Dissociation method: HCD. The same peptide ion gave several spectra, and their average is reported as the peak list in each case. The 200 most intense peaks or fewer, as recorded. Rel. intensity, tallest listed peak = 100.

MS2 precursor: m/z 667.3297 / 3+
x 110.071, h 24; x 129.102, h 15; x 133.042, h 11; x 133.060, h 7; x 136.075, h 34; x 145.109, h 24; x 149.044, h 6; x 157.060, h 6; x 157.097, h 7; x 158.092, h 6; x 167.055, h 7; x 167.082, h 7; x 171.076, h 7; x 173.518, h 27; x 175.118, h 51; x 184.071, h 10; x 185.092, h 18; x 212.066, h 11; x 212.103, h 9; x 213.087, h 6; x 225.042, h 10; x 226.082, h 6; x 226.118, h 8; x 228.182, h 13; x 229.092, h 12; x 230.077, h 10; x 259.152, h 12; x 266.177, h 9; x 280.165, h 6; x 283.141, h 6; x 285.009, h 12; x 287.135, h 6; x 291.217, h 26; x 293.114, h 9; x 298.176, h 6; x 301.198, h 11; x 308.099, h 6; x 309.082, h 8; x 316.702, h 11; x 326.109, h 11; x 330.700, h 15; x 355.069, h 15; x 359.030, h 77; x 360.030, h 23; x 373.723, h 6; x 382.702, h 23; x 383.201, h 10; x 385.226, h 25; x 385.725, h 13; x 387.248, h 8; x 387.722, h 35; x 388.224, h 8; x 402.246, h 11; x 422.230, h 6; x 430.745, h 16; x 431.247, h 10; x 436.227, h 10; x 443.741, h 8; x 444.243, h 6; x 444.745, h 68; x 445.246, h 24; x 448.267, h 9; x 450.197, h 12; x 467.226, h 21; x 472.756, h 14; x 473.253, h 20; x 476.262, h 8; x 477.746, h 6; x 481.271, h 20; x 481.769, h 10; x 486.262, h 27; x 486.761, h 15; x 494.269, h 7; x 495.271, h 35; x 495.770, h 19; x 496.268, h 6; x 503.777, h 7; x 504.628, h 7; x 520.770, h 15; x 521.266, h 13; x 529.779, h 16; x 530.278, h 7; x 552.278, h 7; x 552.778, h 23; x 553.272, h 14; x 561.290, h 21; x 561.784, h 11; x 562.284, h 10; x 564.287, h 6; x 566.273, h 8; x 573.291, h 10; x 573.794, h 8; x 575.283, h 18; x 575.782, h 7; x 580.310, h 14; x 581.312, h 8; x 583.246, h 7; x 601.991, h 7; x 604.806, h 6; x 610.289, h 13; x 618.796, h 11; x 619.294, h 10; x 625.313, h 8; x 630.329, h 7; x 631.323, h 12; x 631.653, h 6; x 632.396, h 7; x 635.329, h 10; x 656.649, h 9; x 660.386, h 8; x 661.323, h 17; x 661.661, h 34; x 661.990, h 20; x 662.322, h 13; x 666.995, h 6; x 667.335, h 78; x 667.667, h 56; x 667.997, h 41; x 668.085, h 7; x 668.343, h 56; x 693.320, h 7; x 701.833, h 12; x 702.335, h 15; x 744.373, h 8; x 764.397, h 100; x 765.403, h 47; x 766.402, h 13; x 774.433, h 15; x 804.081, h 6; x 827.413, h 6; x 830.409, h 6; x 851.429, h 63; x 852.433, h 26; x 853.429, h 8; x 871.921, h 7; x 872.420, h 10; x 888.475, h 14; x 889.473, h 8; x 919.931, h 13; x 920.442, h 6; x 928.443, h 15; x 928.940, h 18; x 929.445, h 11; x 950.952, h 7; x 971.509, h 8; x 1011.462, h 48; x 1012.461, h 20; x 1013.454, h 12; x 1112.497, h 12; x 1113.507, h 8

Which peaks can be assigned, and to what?
y1 at 175.118; y3 at 467.226; y4 at 580.310; y6 at 764.397; y6^2+ at 382.702; y7 at 851.429; y8 at 1011.462; y9 at 1112.497; b1 at 259.152; b2^2+ at 266.177; b3 at 660.386; b3^2+ at 330.700; b4 at 774.433; b4^2+ at 387.722; b5 at 888.475; b5^2+ at 444.745; b6^2+ at 495.271; b7^2+ at 575.283; b8^2+ at 618.796; y1-17 at 158.092; y2-17 at 287.135; y3-17 at 450.197; b5-17^2+ at 436.227; b6-18 at 971.509; b6-18^2+ at 486.262; b7-18^2+ at 566.273; b8-17^2+ at 610.289; b10-18^2+ at 701.833; b10-17^2+ at 702.335; a3 at 632.396; parent-18^3+ at 661.323; parent-17^3+ at 661.661; parent^3+ at 667.335; internal SP-28 at 157.097; internal SP-18 at 167.082; internal SP at 185.092; internal NN at 229.092; internal PSI-18 at 280.165; internal YE at 293.114; internal PSI at 298.176; internal K(+144.10)E at 402.246; internal K(+144.10)ENN at 630.329; Imm-C(cam) at 133.042; Imm-Y at 136.075; whole tag at 145.109; y6^2+ iso1 at 383.201; b4^2+ iso1 at 388.224; b5^2+ iso1 at 445.246; b6-18^2+ iso1 at 486.761; b6^2+ iso1 at 495.770; b6^2+ iso2 at 496.268; b7^2+ iso1 at 575.782; y4 iso1 at 581.312; b8^2+ iso1 at 619.294; parent-17^3+ iso1 at 661.990; parent-17^3+ iso2 at 662.322; parent^3+ iso1 at 667.667; parent^3+ iso2 at 667.997; parent^3+ iso3 at 668.343; y6 iso1 at 765.403; y6 iso2 at 766.402; y7 iso1 at 852.433; y7 iso2 at 853.429; b5 iso1 at 889.473; y8 iso1 at 1012.461; y8 iso2 at 1013.454; y9 iso1 at 1113.507

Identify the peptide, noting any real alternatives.
(+144.10)-NK(+144.10)ENNTC(+57.02)SPSIYER (prob. 99%)